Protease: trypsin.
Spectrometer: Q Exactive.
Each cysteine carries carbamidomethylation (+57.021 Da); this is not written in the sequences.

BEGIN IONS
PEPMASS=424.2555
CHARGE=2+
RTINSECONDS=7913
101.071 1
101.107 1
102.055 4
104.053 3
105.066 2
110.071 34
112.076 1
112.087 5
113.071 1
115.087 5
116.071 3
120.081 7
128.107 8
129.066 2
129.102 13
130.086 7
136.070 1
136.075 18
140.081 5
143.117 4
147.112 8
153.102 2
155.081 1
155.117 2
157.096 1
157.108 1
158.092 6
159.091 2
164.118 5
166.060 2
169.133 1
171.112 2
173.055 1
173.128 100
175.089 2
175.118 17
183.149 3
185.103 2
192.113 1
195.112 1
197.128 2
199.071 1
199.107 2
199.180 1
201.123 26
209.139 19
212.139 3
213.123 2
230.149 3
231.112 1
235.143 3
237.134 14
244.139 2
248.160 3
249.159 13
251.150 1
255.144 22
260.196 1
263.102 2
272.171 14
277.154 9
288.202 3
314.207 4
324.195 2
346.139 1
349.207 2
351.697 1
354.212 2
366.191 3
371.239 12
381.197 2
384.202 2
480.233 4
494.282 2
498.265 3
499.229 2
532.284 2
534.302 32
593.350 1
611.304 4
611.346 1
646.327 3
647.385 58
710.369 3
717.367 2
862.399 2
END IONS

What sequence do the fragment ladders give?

Taking the precursor at m/z 424.2555 with its charge of 2+, we get a neutral mass of 846.496 Da.

y ladder as read from the C-terminus, with water plus a proton (19.018) as the base:
y1 175.118: +156.100 = R
y2 272.171: +97.053 = P
y3 371.239: +99.068 = V
y4 534.302: +163.063 = Y
y5 647.385: +113.083 = L/I
How far from the last y ion to MH+? 200.12 = a gap that could be L/I + S, or T + V

b ions in order from the N-terminus, measured from a proton (1.007):
b2 201.123: +200.116 = a gap that could be L/I + S, or T + V
b3 314.207: +113.084 = L/I

What the steps support is {200.116}LYVPR; they leave the rest open. L is written for L/I.

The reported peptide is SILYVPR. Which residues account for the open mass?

200.116: SI, 200.116 by calculation
Peptide mass: 846.496 Da (calculated).

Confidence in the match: 95%
Annotated peaks: 112.087 is imm. R-NH3; 136.075 is imm. Y; 157.108 is y1-H2O; 158.092 is y1-NH3; 169.133 is int VP-CO; 173.128 is a2; 175.118 is y1; 197.128 is int VP; 201.123 is b2; 249.159 is int LY-CO; 255.144 is y2-NH3; 272.171 is y2; 277.154 is int LY; 314.207 is b3; 324.195 is y5 2+; 354.212 is y3-NH3; 371.239 is y3; 534.302 is y4; 647.385 is y5